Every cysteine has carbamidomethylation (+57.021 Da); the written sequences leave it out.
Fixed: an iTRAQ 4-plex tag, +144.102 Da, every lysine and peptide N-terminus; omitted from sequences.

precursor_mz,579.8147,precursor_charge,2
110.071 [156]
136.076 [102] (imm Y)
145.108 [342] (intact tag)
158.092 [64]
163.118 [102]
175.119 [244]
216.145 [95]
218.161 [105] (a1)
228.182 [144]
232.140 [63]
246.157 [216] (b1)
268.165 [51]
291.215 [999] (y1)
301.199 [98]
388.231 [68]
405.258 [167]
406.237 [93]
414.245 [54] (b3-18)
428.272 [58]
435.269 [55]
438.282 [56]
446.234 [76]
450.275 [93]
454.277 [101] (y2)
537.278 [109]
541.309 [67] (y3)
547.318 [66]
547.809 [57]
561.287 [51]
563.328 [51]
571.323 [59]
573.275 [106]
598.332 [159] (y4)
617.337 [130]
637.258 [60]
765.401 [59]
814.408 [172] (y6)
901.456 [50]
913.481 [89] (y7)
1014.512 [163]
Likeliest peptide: TVSEGSYK
Assignment confidence: 99%
Chemical formula: C45[13C]6H83N11[15N]2O17; Calculated mass: 1157.6172 Da; Error: -2.0 ppm; Share of listed intensity explained: 48%; Cleavages seen: 6 of 7; Protein's organism: Mus musculus; Order taken from the database: S3-E4

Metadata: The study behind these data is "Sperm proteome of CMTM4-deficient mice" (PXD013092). The specimen is from Mus musculus. Experimental condition: material: sperm; itraq mix: Cmtm4 knockout and wild type. The protease here was trypsin. Acquisition was done on Q Exactive.